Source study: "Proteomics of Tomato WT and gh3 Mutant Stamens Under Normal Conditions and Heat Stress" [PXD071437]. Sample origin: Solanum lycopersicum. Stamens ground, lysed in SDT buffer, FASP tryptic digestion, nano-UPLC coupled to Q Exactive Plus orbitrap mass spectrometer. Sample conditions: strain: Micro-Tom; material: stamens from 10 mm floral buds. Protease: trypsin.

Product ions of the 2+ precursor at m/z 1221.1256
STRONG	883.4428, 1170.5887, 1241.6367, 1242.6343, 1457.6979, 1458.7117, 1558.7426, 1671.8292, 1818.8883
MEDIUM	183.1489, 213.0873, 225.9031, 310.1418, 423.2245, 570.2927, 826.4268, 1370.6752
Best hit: ISPDPIFLTSEASSIGGFYAVNR - 90%
Modified residues: none; Theoretical neutral mass: 2440.2274 Da; Share of listed intensity explained: 95%; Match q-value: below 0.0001; Taxon: Solanum lycopersicum; Neutral mass: 2440.237 Da; Stretches of unproven order: I1-I6, S13-I15, G17-R23
Peak identities: 826.4268 is y7; 883.4428 is y8; 1170.5887 is y11; 1241.6367 is y12; 1370.6752 is y13; 1457.6979 is y14; 1558.7426 is y15; 1671.8292 is y16; 1818.8883 is y17; 213.0873 is internal PD; 310.1418 is internal PDP; 423.2245 is internal PDPI; 570.2927 is internal PDPIF; 1242.6343 is y12 isotope; 1458.7117 is y14 isotope